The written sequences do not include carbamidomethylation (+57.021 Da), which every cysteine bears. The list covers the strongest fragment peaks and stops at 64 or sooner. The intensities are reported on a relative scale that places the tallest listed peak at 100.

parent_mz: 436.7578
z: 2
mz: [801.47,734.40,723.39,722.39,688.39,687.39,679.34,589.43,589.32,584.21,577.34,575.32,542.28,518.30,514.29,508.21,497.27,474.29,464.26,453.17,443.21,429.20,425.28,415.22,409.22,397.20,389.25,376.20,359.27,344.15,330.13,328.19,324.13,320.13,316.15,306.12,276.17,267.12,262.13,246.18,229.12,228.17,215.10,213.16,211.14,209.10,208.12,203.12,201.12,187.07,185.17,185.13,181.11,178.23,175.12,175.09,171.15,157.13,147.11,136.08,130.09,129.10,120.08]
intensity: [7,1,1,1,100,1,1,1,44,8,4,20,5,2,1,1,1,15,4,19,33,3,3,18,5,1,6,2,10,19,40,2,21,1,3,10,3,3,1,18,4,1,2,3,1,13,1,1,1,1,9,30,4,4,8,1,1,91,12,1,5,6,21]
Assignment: ALVDDLVK
Estimated probability: 0.99
PTMs: none
Error: -0.5 ppm
Intensity explained: 68%
Precursor neutral mass: 871.501 Da
Order taken from the database: none
Peaks accounted for: 129.10 y1-H2O | 130.09 y1-NH3 | 147.11 y1 | 157.13 a2 | 185.13 b2 | 185.17 internal LV-CO | 201.12 internal DL-CO | 213.16 internal LV | 215.10 internal VD | 228.17 y2-H2O | 229.12 internal DL | 246.18 y2 | 328.19 internal LVD | 330.13 internal VDD | 344.15 internal DDL | 359.27 y3 | 443.21 internal LVDD | 474.29 y4 | 589.32 y5 | 688.39 y6 | 801.47 y7

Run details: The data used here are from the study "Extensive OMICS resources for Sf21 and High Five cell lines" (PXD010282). Species listed for the study: Spodoptera frugiperda and Trichoplusia ni. Recorded for this sample: strain: High Five; material: cells; extract: tryptic peptides, high pH reversed-phase prefractionated; method: MaxQuant Andromeda peak list, HCD FTMS. Digestion of the proteins employed trypsin. Multiply charged fragments may be listed at their singly charged m/z, since the data were charge-deconvoluted.